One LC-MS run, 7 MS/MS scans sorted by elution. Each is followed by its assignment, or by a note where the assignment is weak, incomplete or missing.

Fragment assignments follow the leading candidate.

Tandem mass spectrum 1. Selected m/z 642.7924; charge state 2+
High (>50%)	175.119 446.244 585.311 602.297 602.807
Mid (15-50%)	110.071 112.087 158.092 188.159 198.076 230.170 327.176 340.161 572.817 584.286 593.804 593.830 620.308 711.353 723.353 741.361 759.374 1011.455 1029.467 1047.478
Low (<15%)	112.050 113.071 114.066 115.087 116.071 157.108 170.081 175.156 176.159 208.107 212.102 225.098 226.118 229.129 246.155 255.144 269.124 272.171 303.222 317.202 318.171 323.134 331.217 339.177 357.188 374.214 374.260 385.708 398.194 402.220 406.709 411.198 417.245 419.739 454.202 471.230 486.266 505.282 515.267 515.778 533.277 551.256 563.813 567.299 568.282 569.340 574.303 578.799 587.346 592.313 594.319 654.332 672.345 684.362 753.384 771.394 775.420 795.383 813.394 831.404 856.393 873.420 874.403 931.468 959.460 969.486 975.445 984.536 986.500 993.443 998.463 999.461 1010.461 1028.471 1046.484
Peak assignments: immonium R-NH3 = 112.087 | y1-H2O = 157.108 | y1-NH3 = 158.092 | y1 = 175.119 | y2-NH3 = 229.129 | tag ion = 230.170 | y2 = 246.155 | a1 = 303.222 | b1 = 331.217 | internal PNQ = 340.161 | y3-NH3 = 357.188 | y3 = 374.214 | internal PNQA = 411.198 | b2 = 446.244 | y4-NH3 = 471.230 | a3 = 505.282 | b3-H2O = 515.267 | b3 = 533.277 | y5-NH3 = 568.282 | y5 = 585.311 | parent-H3PO4^2+ = 593.804 | b4-H3PO4 = 602.297 | y6-H3PO4 = 654.332 | y7-H3PO4 = 741.361 | b6-H3PO4 = 813.394 | y8-H3PO4 = 856.393
Interpretation: (+229.16)-TDSS(+79.97)PNQAR
Probability: 98%
Modifications: a TMT 6/10/11-plex tag on the N-terminus and phosphorylation on S4
Chemical formula: C45[13C]4H83N15[15N]O22P
Mass error: -0.6 ppm
Bonds covered: 7 of 8

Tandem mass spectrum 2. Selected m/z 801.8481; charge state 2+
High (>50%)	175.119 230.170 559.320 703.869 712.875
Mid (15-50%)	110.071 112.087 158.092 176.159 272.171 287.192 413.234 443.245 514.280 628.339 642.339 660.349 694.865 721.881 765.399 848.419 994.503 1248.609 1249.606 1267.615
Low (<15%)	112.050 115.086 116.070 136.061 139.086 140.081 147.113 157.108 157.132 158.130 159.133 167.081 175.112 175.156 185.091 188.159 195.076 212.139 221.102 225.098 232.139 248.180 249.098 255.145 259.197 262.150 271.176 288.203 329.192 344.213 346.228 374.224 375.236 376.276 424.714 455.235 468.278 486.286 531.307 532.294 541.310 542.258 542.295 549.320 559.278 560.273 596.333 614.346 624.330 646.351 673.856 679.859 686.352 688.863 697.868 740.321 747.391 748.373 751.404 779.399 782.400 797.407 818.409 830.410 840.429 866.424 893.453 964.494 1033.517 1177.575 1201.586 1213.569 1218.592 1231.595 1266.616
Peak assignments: immonium H = 110.071 | immonium R-NH3 = 112.087 | y1-H2O = 157.108 | y1-NH3 = 158.092 | y1 = 175.119 | tag ion = 230.170 | a1 = 259.197 | y2-NH3 = 271.176 | b1 = 287.192 | y2 = 288.203 | a2 = 346.228 | b2 = 374.224 | y3 = 375.236 | b3-H3PO4 = 443.245 | b4-H3PO4 = 514.280 | y5-H2O = 541.310 | y5-NH3 = 542.295 | y5 = 559.320 | y6-H3PO4 = 628.339 | b5-H3PO4 = 642.339 | b5 = 740.321 | y7-H3PO4 = 765.399 | b6-H3PO4 = 779.399 | y8-H3PO4 = 893.453 | y9-H3PO4 = 964.494
Interpretation: (+229.16)-GSS(+79.97)AQHS(+79.97)PSSLR
Probability: 98%
Modifications: a TMT 6/10/11-plex tag on the N-terminus, phosphorylation on S3 and phosphorylation on S7
Chemical formula: C56[13C]4H102N19[15N]O27P2
Mass error: +0.8 ppm
Bonds covered: 7 of 11

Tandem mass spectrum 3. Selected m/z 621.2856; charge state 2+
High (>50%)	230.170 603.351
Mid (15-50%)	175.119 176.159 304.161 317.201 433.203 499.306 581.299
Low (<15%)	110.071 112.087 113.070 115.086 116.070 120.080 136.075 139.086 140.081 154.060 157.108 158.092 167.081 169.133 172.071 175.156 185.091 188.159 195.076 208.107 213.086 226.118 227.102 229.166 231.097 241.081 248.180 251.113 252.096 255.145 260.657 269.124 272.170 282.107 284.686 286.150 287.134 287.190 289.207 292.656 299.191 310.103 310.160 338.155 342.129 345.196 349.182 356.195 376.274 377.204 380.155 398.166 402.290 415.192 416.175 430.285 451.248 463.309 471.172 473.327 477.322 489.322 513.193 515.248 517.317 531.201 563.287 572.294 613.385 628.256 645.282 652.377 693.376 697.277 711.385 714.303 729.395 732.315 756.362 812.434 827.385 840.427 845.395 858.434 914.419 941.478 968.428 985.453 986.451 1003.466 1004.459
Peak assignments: immonium R-NH3 = 112.087 | y1-H2O = 157.108 | y1-NH3 = 158.092 | y1 = 175.119 | tag ion = 230.170 | y2-H2O = 286.150 | y2-NH3 = 287.134 | a1 = 289.207 | y2 = 304.161 | b1 = 317.201 | internal PDE = 342.129 | a2 = 402.290 | y3-H2O = 415.192 | y3-NH3 = 416.175 | b2 = 430.285 | y3 = 433.203 | internal PDEE = 471.172 | b3-H3PO4 = 499.306 | y4-NH3 = 531.201 | parent-H3PO4^2+ = 572.294 | y5-NH3 = 628.256 | y5 = 645.282 | b5-H3PO4 = 711.385 | y6-H3PO4 = 714.303 | y7-H3PO4 = 827.385 | b6-H3PO4 = 840.427
Interpretation: (+229.16)-SLS(+79.97)PDEER
Probability: 99%
Modifications: a TMT 6/10/11-plex tag on the N-terminus and phosphorylation on S3
Chemical formula: C45[13C]4H82N12[15N]O22P
Mass error: +2.2 ppm
Bonds covered: 6 of 7

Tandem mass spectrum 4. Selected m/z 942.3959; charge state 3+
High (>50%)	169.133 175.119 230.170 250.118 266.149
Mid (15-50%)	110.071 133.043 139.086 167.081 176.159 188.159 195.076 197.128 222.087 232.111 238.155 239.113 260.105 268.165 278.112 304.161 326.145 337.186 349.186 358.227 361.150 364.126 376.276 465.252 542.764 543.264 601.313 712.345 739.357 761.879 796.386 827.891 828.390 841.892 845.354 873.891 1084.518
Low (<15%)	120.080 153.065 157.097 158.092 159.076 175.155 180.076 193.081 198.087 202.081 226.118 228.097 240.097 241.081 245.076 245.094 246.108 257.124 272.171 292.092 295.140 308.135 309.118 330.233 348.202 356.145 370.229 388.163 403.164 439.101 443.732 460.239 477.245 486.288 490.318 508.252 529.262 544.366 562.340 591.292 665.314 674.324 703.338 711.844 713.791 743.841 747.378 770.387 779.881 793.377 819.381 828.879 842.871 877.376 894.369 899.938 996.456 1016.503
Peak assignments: immonium C(cam) = 133.043 | y2 = 193.081 | tag ion = 230.170 | y3-H2O = 246.108 | a1 = 330.233 | b1 = 358.227 | b6^2+ = 443.732 | y5 = 460.239 | b3 = 486.288 | b7^2+ = 508.252 | y6-H3PO4 = 529.262 | b8-H3PO4^2+ = 542.764 | b8-H3PO4^2+ iso1 = 543.264 | b9-H3PO4^2+ = 591.292 | b4 = 601.313 | b10^2+ = 713.791 | b12-H3PO4^2+ = 743.841 | b13-H3PO4^2+ = 793.377 | b8-H3PO4 = 1084.518
Interpretation: (+229.16)-QGADREES(+79.97)PM(+15.99)TGVC(+57.02)VQQS(+79.97)PVASS
Probability: 90%
Modifications: a TMT 6/10/11-plex tag on the N-terminus, phosphorylation on S8, oxidation on M10, carbamidomethylation on C14 and phosphorylation on S18
Chemical formula: C104[13C]4H180N31[15N]O48P2S2
Mass error: +0.3 ppm
Bonds covered: 8 of 22

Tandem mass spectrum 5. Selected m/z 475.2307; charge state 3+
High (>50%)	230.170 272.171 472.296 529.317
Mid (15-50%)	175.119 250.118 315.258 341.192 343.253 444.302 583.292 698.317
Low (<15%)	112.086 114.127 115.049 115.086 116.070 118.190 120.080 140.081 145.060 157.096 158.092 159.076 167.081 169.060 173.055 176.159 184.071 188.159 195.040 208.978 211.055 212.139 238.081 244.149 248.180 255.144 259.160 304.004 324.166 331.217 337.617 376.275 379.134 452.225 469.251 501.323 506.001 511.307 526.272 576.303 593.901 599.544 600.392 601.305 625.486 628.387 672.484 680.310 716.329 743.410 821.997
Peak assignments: immonium R-NH3 = 112.086 | internal GG = 115.049 | internal DG-CO = 145.060 | internal GV = 157.096 | y1-NH3 = 158.092 | internal DG = 173.055 | y1 = 175.119 | tag ion = 230.170 | y2-NH3 = 255.144 | y2 = 272.171 | a1 = 315.258 | y3-H3PO4 = 341.192 | b1 = 343.253 | a2 = 444.302 | y4-H3PO4 = 469.251 | b2 = 472.296 | a3 = 501.323 | b3-H2O = 511.307 | y5-H3PO4 = 526.272 | b3 = 529.317 | y6-H3PO4 = 583.292 | a4 = 600.392 | b4 = 628.387 | y7-H3PO4 = 698.317 | b5 = 743.410
Interpretation: (+229.16)-LEGVDGGQS(+79.97)PR
Probability: 99%
Modifications: a TMT 6/10/11-plex tag on the N-terminus and phosphorylation on S9
Chemical formula: C53[13C]4H96N16[15N]O23P
Mass error: -0.3 ppm
Bonds covered: 7 of 10

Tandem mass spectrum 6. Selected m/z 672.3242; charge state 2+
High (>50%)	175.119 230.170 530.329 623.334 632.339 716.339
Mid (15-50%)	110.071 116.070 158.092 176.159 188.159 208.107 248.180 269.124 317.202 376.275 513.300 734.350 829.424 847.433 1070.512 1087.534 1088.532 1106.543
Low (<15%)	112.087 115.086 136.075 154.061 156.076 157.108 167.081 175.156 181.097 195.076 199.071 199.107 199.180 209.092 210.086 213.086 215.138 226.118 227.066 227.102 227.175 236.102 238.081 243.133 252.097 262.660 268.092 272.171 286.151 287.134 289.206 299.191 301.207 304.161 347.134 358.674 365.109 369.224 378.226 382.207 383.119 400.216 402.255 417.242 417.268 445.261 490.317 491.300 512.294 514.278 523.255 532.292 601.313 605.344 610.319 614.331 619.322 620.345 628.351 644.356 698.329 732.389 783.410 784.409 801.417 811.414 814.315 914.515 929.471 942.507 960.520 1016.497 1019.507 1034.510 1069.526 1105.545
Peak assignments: immonium R-NH3 = 112.087 | y1-H2O = 157.108 | y1-NH3 = 158.092 | y1 = 175.119 | internal LL-CO = 199.180 | internal LE-CO = 215.138 | internal LL = 227.175 | tag ion = 230.170 | internal LE = 243.133 | y2-H2O = 286.151 | y2-NH3 = 287.134 | a1 = 289.206 | y2 = 304.161 | b1 = 317.202 | y3-NH3 = 400.216 | y3 = 417.242 | a2 = 417.268 | b2 = 445.261 | y4-NH3 = 513.300 | b3-H3PO4 = 514.278 | y4 = 530.329 | b4-H3PO4 = 601.313 | parent-H3PO4^2+ = 623.334 | b5-H3PO4 = 716.339 | y6 = 732.389 | b5 = 814.315 | b6-H3PO4 = 829.424 | y8-H3PO4 = 929.471 | b7-H3PO4 = 942.507
Interpretation: (+229.16)-SQS(+79.97)SDLLER
Probability: 70%
Other possibilities: (+229.16)-SQSS(+79.97)DLLER, 30%

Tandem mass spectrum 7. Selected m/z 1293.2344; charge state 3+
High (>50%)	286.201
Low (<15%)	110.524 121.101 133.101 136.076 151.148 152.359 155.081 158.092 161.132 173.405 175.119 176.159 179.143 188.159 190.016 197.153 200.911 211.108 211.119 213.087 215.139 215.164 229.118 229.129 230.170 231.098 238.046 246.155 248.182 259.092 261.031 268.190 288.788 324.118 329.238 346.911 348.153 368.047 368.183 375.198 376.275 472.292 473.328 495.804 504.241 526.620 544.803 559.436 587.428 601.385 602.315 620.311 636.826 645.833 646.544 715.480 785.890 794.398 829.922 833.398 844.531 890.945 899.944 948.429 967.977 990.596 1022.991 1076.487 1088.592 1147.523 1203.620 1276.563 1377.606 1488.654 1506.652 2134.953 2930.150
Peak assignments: immonium Y = 136.076 | y1-NH3 = 158.092 | y1 = 175.119 | y2-NH3 = 229.129 | tag ion = 230.170 | y2 = 246.155 | y3 = 375.198 | y4 = 504.241 | b5^2+ = 544.803 | a1 = 559.436 | b1 = 587.428 | b6^2+ = 602.315 | b7-H2O^2+ = 636.826 | b7^2+ = 645.833 | b2 = 715.480 | b10-H3PO4^2+ = 794.398 | b11-H3PO4^2+ = 829.922 | y7 = 833.398 | b3 = 844.531 | y8 = 948.429 | y9 = 1076.487 | b5 = 1088.592 | y10 = 1147.523 | b6 = 1203.620 | y11 = 1276.563 | y12 = 1377.606 | y13-H2O = 1488.654 | y13 = 1506.652
Interpretation: (+229.16)-K(+229.16)QEEDDSLS(+79.97)DAGTY(+79.97)TIETEAQDTEVEEAR
Probability: 25%
Other possibilities: (+229.16)-K(+229.16)QEEDDS(+79.97)LSDAGTY(+79.97)TIETEAQDTEVEEAR, 20%; (+229.16)-K(+229.16)QEEDDSLS(+79.97)DAGTYT(+79.97)IETEAQDTEVEEAR, 15%; (+229.16)-K(+229.16)QEEDDS(+79.97)LSDAGTYT(+79.97)IETEAQDTEVEEAR, 15%

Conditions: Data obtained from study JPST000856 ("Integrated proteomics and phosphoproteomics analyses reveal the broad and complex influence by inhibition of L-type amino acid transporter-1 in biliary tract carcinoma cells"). Sample source (organism): Homo sapiens. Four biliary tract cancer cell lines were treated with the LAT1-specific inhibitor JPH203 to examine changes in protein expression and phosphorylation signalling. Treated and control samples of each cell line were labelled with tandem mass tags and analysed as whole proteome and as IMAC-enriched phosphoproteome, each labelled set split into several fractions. Recorded for this sample: strain: KKU-100; material: biliary tract cancer cells; extract: IMAC phosphopeptide enrichment. enzyme=trypsin. Measured on Q Exactive.